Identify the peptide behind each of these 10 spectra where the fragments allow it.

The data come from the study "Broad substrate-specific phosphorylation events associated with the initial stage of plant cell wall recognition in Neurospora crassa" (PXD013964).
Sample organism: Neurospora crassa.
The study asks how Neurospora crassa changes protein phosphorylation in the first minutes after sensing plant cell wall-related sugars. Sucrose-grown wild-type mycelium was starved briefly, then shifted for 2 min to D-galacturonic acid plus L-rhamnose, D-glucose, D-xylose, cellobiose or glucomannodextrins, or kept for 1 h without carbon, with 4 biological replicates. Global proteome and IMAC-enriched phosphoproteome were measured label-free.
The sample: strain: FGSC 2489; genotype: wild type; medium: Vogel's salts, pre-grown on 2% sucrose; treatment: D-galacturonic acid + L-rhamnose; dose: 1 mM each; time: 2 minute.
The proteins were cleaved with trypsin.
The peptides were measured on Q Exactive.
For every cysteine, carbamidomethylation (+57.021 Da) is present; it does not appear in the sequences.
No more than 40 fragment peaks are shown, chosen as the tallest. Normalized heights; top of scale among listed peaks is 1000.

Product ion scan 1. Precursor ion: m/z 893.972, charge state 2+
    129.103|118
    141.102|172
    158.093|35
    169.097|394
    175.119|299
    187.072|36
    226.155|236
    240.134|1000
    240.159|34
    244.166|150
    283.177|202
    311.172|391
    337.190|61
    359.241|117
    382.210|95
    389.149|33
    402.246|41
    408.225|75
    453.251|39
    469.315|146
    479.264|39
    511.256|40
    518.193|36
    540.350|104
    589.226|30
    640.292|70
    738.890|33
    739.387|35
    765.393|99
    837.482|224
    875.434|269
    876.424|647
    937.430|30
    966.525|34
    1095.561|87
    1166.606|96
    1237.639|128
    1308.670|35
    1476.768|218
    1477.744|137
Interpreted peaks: y(2) = 244.166, y(4) = 469.315, y(5) = 540.350, y(8) = 837.482, y(9) = 966.525, y(10) = 1095.561, y(11) = 1166.606, y(12) = 1237.639, y(13) = 1308.670, y(15) = 1476.768, y(15) 2+ = 738.890, b(2) = 169.097, b(3) = 240.134, b(4) = 311.172, b(5) = 408.225, b(6) = 479.264, y(1)-H2O = 129.103, y(2)-H2O = 226.155, y(16)-H2O 2+ = 765.393, a(2) = 141.102, a(4) = 283.177, int(PAAAA) = 382.210, y(15) 2+ M+1 = 739.387
Possible identities: {"PAAAPAAAAEEPAEAPKPK": 0.99}
Theoretical neutral mass: 1785.9261 Da; Matched intensity: 68%; Protein: Elongation factor 1-gamma (NCU03826, Q7S7R7); Residues: 231-249; Measured neutral mass: 1785.929 Da; Stretches of unproven order: P1-A2, P12-E14, P16-K17, P18-K19

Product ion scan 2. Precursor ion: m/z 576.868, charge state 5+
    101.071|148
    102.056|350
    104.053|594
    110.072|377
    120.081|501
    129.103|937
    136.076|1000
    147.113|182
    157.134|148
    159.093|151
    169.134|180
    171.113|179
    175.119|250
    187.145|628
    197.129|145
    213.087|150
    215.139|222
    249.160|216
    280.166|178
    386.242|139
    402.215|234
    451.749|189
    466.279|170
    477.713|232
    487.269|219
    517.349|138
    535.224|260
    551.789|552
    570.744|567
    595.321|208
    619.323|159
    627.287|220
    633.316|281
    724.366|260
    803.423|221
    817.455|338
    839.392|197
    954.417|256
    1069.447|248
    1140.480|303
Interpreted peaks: y(1) = 147.113, y(3) = 466.279, y(4) = 595.321, y(5) = 724.366, y(6) = 839.392, y(7) = 954.417, y(7) 2+ = 477.713, y(8) = 1069.447, y(8) 2+ = 535.224, y(9) = 1140.480, y(9) 2+ = 570.744, y(10) 2+ = 627.287, b(7) = 803.423, b(7) 2+ = 402.215, b(8) 2+ = 451.749, b(9) 2+ = 487.269, b(10) 2+ = 551.789, b(11) 2+ = 633.316, y(1)-H2O = 129.103, int(VA) = 171.113, int(TL-CO) = 187.145, int(TL-H2O) = 197.129, int(TL) = 215.139, imm E = 102.056, imm M = 104.053, imm H = 110.072, imm F = 120.081, imm Y = 136.076
Possible identities: {"KYIFGGHVAEYMETLADDDEERYK isolated at M+1": 0.99}
Theoretical neutral mass: 2878.3120 Da; Matched intensity: 82%; Protein: Large ribosomal subunit protein uL18 (rpl-5, O59953); Residues: 200-223; Measured neutral mass: 2879.304 Da (M+1 peak); Stretches of unproven order: K1-H7, M12-T14, R22-Y23

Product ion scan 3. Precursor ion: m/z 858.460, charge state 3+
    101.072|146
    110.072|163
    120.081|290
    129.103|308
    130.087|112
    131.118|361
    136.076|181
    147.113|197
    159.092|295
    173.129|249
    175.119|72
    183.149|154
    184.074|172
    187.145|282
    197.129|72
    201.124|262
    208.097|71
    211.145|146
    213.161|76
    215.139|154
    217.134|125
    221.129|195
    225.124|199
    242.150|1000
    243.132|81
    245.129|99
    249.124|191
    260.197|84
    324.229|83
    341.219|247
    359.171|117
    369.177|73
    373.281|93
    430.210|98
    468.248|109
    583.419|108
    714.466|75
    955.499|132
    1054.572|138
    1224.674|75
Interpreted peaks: y(1) = 147.113, y(2) = 260.197, y(3) = 373.281, y(3) 2+ = 187.145, y(5) = 583.419, y(6) = 714.466, b(2) = 242.150, b(3) = 341.219, y(1)-H2O = 129.103, y(1)-NH3 = 130.087, b(2)-NH3 = 225.124, int(LS-CO) = 173.129, int(PI-CO) = 183.149, int(LS) = 201.124, int(PI) = 211.145, int(VL) = 213.161, int(PF-CO) = 217.134, int(PF) = 245.129, int(PIL) = 324.229, int(PFN) = 359.171, int(PFNA) = 430.210, imm Q = 101.072, imm F = 120.081, imm W = 159.092
Possible identities: {"LQVLSPFNAWNGKDATDMPILIK isolated at M+2": 0.55, "LQVLSPFNAWN[Deamidated]GKDATDMPILIK isolated at M+1": 0.25, "LQVLSPFN[Deamidated]AWNGKDATDMPILIK isolated at M+1": 0.05}
Deamidation and a 13C precursor both add about 1 Da.
Protein: Aconitate hydratase, mitochondrial (tca-3, Q7S4W0); Residues: 569-591; Measured neutral mass: 2572.358 Da (M+2 peak)

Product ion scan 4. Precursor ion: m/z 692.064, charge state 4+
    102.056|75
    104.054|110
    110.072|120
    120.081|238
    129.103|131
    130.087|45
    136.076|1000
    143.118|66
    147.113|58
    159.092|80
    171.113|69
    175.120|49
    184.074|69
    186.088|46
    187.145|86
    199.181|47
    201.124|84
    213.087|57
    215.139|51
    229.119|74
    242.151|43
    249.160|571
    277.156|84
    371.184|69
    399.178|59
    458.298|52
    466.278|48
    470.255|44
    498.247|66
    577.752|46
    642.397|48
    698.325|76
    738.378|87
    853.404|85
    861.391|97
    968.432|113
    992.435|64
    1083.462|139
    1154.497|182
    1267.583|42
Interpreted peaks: y(1) = 147.113, y(3) = 466.278, y(5) = 738.378, y(6) = 853.404, y(7) = 968.432, y(8) = 1083.462, y(9) = 1154.497, y(9) 2+ = 577.752, y(10) = 1267.583, b(2) = 277.156, y(1)-H2O = 129.103, y(1)-NH3 = 130.087, a(2) = 249.160, int(VA-CO) = 143.118, int(VA) = 171.113, int(TL-CO) = 187.145, int(TL) = 215.139, int(FGGH) = 399.178, imm E = 102.056, imm M = 104.054, imm H = 110.072, imm F = 120.081, imm Y = 136.076
Possible identities: {"YIFGGHVAEYMETLADDDE[Methyl]ERYK": 0.20, "YIFGGHVAEYMETLADDDEE[Methyl]RYK": 0.20}
The fragments leave the site open.
Measured neutral mass: 2764.227 Da

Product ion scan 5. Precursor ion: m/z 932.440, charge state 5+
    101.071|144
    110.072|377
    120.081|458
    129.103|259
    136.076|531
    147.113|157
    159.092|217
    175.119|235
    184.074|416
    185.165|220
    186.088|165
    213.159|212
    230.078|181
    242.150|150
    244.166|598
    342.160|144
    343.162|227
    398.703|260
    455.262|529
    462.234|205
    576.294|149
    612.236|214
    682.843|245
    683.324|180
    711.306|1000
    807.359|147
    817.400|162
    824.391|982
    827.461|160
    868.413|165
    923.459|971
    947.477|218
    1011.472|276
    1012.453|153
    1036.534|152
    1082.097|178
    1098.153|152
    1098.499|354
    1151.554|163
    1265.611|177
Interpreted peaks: y(1) = 147.113, y(2) = 244.166, y(4) = 455.262, y(9) = 1011.472, y(15) 2+ = 868.413, y(27) 3+ = 1098.153, b(6) = 612.236, b(7) = 711.306, b(8) = 824.391, b(9) = 923.459, b(9) 2+ = 462.234, b(10) = 1036.534, b(11) 2+ = 576.294, b(12) = 1265.611, b(13) 2+ = 682.843, y(1)-H2O = 129.103, b(8)-NH3 = 807.359, int(VL-CO) = 185.165, int(VL) = 213.159, int(DN) = 230.078, int(IQ) = 242.150, int(LDN) = 343.162, imm Q = 101.071, imm H = 110.072, imm F = 120.081, imm Y = 136.076
Possible identities: {"STDHGNVLVLDNVIQCTERDEFSYQEMITHLAM[Oxidation]NSHPNPK isolated at M+2": 0.70, "STDHGNVLVLDNVIQCTERDEFSYQEM[Oxidation]ITHLAMNSHPNPK isolated at M+2": 0.10}
The fragments leave the site open.
Measured neutral mass: 4657.164 Da (M+2 peak)

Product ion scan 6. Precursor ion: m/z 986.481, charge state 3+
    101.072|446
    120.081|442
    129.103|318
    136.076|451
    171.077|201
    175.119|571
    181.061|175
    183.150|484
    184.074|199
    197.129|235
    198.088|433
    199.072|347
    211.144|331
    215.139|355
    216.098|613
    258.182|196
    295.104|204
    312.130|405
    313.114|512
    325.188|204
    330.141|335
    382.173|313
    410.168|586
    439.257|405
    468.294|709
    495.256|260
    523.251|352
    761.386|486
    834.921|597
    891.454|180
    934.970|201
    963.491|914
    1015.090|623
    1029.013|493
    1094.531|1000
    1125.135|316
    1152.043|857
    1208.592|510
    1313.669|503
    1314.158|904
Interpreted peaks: y(1) = 175.119, y(4) = 468.294, y(20) 2+ = 761.386, y(21) 2+ = 834.921, y(23) 2+ = 934.970, y(24) 2+ = 963.491, y(25) 2+ = 1029.013, y(26) 2+ = 1094.531, y(27) 2+ = 1152.043, y(28) 2+ = 1208.592, b(2) = 216.098, b(3) = 330.141, b(2)-H2O = 198.088, b(2)-NH3 = 199.072, b(3)-H2O = 312.130, b(3)-NH3 = 313.114, b(4)-NH3 = 410.168, b(5)-NH3 = 523.251, a(1) = 101.072, int(PL-CO) = 183.150, int(PV) = 197.129, int(PL) = 211.144, int(NPL) = 325.188, int(PLLD) = 439.257, imm F = 120.081
Possible identities: {"QSNPLLDMMGSLFGGGGGGGGGAGAAGGRPPVR isolated at M+2": 0.90}
Theoretical neutral mass: 2954.4239 Da; Matched intensity: 71%; Protein: DUF410 domain-containing protein (NCU01190, Q1K847); Residues: 299-331; Measured neutral mass: 2956.421 Da (M+2 peak); Stretches of unproven order: Q1-S2, P4-L5, S11-L12, G14-R29, P30-V32

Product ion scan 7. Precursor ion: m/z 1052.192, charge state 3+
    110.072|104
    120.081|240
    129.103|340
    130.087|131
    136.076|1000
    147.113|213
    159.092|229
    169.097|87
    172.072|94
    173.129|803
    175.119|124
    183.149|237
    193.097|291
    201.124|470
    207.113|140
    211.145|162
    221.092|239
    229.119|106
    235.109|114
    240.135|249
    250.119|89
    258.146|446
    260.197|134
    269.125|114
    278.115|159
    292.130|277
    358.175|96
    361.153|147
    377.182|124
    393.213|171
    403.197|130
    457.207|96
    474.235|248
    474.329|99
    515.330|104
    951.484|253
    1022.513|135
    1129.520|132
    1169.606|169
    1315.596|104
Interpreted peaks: y(1) = 147.113, y(2) = 260.197, y(4) = 474.329, b(2) = 201.124, b(3) = 258.146, y(1)-H2O = 129.103, y(1)-NH3 = 130.087, b(3)-H2O = 240.135, b(4)-H2O = 403.197, b(5)-H2O = 474.235, a(2) = 173.129, int(GY-CO) = 193.097, int(YA-CO) = 207.113, int(GY) = 221.092, int(YA) = 235.109, int(NY-CO) = 250.119, int(NY) = 278.115, int(GYA) = 292.130, int(YVN) = 377.182, imm Y = 136.076
Possible identities: {"SLGYAYVNYNTTADGEKALEELNYTLIK isolated at M+1": 0.45, "SLGYAYVNYN[Deamidated]TTADGEKALEELNYTLIK": 0.05, "SLGYAYVNYNTTADGEKALEELN[Deamidated]YTLIK": 0.05, "SLGYAYVN[Deamidated]YNTTADGEKALEELNYTLIK": 0.05}
Deamidation and a 13C precursor both add about 1 Da.
Measured neutral mass: 3153.554 Da (M+1 peak)

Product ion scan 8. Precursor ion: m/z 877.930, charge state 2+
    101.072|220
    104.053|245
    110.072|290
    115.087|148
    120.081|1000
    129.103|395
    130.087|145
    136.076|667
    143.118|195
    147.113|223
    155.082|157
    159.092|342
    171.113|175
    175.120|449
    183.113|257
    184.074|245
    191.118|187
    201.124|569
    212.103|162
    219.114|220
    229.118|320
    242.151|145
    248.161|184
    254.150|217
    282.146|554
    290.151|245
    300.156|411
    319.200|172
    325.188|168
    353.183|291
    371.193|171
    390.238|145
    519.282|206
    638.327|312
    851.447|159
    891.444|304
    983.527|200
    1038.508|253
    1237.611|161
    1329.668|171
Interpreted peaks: no assignments
Possible identities: no reliable match
Measured neutral mass: 1753.845 Da

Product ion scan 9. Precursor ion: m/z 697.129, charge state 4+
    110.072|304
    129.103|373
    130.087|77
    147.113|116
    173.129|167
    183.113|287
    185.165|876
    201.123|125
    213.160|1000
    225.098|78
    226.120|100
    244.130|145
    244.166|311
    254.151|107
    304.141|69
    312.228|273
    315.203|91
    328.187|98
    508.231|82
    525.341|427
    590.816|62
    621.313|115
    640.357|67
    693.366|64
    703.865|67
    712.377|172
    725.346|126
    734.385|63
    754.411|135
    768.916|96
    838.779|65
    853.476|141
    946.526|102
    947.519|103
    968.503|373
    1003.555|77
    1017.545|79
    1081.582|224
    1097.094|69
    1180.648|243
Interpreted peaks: y(1) = 147.113, y(7) = 693.366, y(9) = 946.526, y(10) = 1017.545, y(11) 2+ = 590.816, y(12) 2+ = 640.357, y(14) 2+ = 712.377, y(15) 2+ = 768.916, y(19) 2+ = 1003.555, b(2) = 201.123, b(18) 2+ = 968.503, y(1)-H2O = 129.103, y(1)-NH3 = 130.087, y(14)-NH3 2+ = 703.865, b(2)-H2O = 183.113, b(3)-H2O = 254.151, a(2) = 173.129, a(3) = 244.166, int(AGP) = 226.120, int(SGV) = 244.130, int(PSHW) = 508.231, int(PSHWL) = 621.313, imm H = 110.072
Possible identities: {"LSAPSHWLLDKLSGVYAPRPSAGPHK isolated at M+1": 0.90}
Theoretical neutral mass: 2783.4871 Da; Matched intensity: 46%; Protein: 40S ribosomal protein S4 (NCU02181, Q7SE03); Residues: 12-37; Measured neutral mass: 2784.487 Da (M+1 peak); Stretches of unproven order: L1-S2, A3-W7, L8-K11, S13-G14, P20-H25

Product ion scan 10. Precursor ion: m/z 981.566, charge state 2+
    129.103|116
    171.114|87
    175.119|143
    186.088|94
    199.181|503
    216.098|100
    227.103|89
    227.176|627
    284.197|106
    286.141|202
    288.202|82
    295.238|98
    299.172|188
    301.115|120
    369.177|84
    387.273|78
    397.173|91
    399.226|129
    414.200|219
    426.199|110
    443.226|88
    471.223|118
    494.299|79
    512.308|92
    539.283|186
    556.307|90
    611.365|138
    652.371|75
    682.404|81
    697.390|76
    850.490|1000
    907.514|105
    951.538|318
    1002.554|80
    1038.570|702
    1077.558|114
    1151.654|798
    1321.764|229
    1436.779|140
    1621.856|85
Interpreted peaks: y(1) = 175.119, y(2) = 288.202, y(3) = 387.273, y(5) = 611.365, y(6) = 682.404, y(8) = 850.490, y(9) = 951.538, y(10) = 1038.570, y(11) = 1151.654, y(13) = 1321.764, y(14) = 1436.779, y(16) = 1621.856, b(2) = 227.176, b(7) = 697.390, y(13)-H2O 2+ = 652.371, a(2) = 199.181, int(IG) = 171.114, int(GQ) = 186.088, int(LIG) = 284.197, int(DGI) = 286.141, int(IGQ) = 299.172, int(GQD) = 301.115, int(DGIL) = 399.226, int(IGQD) = 414.200
Possible identities: {"LLIGQDGILSTPAASHVIR isolated at M+1": 0.99}
Theoretical neutral mass: 1960.1106 Da; Matched intensity: 79%; Protein: Phosphoglucomutase (NCU10058, Q7SCJ9); Residues: 83-101; Measured neutral mass: 1961.117 Da (M+1 peak); Stretches of unproven order: G4-Q5, P12-A13, S15-H16